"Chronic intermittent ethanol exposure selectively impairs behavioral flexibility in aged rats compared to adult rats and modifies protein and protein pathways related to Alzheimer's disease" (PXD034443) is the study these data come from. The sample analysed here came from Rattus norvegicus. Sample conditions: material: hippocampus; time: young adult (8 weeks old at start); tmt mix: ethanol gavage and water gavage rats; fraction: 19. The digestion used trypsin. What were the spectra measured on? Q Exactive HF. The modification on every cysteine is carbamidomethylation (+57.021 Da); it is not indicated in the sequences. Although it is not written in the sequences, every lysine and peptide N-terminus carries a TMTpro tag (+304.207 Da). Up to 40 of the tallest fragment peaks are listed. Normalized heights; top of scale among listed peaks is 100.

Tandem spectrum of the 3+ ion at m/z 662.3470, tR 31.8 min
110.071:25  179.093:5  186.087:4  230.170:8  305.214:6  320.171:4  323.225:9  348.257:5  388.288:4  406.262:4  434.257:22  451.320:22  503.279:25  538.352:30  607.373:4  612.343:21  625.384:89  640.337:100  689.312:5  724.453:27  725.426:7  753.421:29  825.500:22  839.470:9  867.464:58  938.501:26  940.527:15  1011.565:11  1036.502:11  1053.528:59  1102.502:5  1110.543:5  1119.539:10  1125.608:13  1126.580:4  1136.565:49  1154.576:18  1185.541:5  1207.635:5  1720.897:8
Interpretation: ECH[+15.9949]LNADTVSSK
Confidence in the match: 75%
Measured neutral mass: 1984.019 Da
Marked peaks: 451.320 is y1 +K, 538.352 is y2 +S, 625.384 is y3 +S, 724.453 is y4 +V, 825.500 is y5 +T, 940.527 is y6 +D, 1011.565 is y7 +A, 1125.608 is y8 +N, 434.257 is b1 +E, 607.373 is y3-H2O, 406.262 is a1, 110.071 is imm. H, 305.214 is whole tag